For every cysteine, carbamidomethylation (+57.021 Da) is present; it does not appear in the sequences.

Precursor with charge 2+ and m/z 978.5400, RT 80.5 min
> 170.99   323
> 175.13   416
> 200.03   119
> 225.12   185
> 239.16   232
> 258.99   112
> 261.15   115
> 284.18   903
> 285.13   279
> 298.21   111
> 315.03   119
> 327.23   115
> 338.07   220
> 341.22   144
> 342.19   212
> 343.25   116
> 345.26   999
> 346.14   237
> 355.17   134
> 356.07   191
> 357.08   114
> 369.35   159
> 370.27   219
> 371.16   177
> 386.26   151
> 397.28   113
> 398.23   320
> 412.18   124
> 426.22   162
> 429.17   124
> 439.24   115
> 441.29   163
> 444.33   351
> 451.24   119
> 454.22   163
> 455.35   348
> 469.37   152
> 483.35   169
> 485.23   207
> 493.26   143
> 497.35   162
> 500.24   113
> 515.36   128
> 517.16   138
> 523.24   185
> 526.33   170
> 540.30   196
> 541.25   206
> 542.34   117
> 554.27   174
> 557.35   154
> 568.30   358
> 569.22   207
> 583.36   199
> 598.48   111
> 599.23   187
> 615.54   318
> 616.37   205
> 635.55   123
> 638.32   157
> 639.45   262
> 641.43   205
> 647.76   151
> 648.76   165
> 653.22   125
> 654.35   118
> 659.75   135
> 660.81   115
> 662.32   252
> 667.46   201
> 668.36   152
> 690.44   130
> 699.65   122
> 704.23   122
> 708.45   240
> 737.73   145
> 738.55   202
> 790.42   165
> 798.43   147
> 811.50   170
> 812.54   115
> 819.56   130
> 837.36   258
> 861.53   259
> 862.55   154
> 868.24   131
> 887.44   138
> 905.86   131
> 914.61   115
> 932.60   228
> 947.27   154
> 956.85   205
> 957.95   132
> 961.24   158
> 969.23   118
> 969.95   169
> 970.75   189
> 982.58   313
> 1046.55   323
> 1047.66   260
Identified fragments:
* 175.13 = y1 +R
* 345.26 = y3 +GL
* 444.33 = y4 +V
* 515.36 = y5 +A
* 662.32 = y6 +M(+15.99)
* 790.42 = y7 +Q
* 861.53 = y8 +A
* 932.60 = y9 +A
* 1046.55 = y10 +N
* 170.99 = b2 +VA
* 284.18 = b3 +I
* 397.28 = b4 +L
* 454.22 = b5 +G
* 568.30 = b7 +GG
* 667.46 = b8 +V
* 811.50 = b10 +SG
* 327.23 = y3-18
* 497.35 = y5-18
* 493.26 = b6-18
* 369.35 = a4
* 483.35 = a6
* 639.45 = a8
* 812.54 = b10 M+1
* 862.55 = y8 M+1
* 1047.66 = y10 M+1
Interpretation: VAILGGGVSGVNAAQM(+15.99)AVGLR
Assignment confidence: very high
Mods: oxidation on M16; Chemical formula: C83H146N26O26S; Precursor error: +1.6 ppm; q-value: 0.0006; Residues the ladder does not order: V1-A2, S9-G10, G19-L20

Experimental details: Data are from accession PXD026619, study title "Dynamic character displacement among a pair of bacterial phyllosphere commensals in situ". Organisms in this study: Rhizobium sp. Leaf68 and Sphingomonas sp. Leaf257. Digestion of the proteins employed trypsin. Mass spectrometer: Orbitrap Fusion. Fragmentation method: HCD. Low-resolution MS/MS; allow 0.5 m/z on fragment masses.